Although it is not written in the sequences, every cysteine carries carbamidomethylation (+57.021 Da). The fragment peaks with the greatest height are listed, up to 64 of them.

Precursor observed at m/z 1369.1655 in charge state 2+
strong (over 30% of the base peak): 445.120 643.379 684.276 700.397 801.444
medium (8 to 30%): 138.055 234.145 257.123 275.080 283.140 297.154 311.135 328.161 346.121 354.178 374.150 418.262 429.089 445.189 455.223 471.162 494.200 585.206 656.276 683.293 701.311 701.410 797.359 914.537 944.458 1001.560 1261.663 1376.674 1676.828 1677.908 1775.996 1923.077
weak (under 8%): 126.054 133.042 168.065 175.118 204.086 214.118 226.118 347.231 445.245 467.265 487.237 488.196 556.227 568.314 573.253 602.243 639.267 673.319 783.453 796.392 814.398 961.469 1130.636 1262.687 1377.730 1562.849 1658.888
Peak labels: y_2 +SK 234.15 | y_3 +I 347.23 | y_4 +A 418.26 | y_6 +PQ 643.38 | y_7 +G 700.40 | y_8 +T 801.44 | y_9 +L 914.54 | y_10 +S 1001.56 | y_11 +E 1130.64 | y_12 +M 1261.66 | y_13 +D 1376.67 | y_16 +NSV 1676.83 | b_3 +QGA 257.12 | b_4 +A 328.16 | b_5 +C 488.20 | b_6 +N 602.24 | b_7 +V 701.31 | b_8 +L 814.40 | b_9 +F 961.47 | y_8-H2O 783.45 | b_4-NH3 311.14 | b_5-NH3 471.16 | b_6-NH3 585.21 | b_7-H2O 683.29 | b_7-NH3 684.28 | b_8-H2O 796.39 | b_8-NH3 797.36 | b_9-NH3 944.46 | a_7 673.32 | int NV 214.12 | int PQ 226.12 | int CN 275.08 | int GPQ 283.14 | int PQA 297.15 | int ACN 346.12 | int GPQA 354.18 | int CNV 374.15 | int ACNV 445.19 | int CNVL 487.24 | immonium C(cam) 133.04 | y_7 iso1 701.41 | y_12 iso1 1262.69
Rank 1: QGAACNVLFVNSVDMESLTGPQAISK picked at isotope +1
Assignment confidence: 0.70
Next best: QGAACNVLFVN[+0.9840]SVDMESLTGPQAISK (confidence 0.10)
Taxon: Homo sapiens; Observed mass: 2736.316 Da (M+1 peak)

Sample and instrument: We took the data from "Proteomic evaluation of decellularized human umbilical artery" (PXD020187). Taxonomy: Homo sapiens. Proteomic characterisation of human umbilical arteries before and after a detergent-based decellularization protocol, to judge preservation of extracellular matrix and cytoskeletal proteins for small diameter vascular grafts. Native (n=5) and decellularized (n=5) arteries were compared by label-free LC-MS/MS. Conditions of this sample: material: umbilical artery; treatment: decellularized (CHAPS then SDS detergent). Digest: trypsin. Recorded with HCD fragmentation (instrument: LTQ).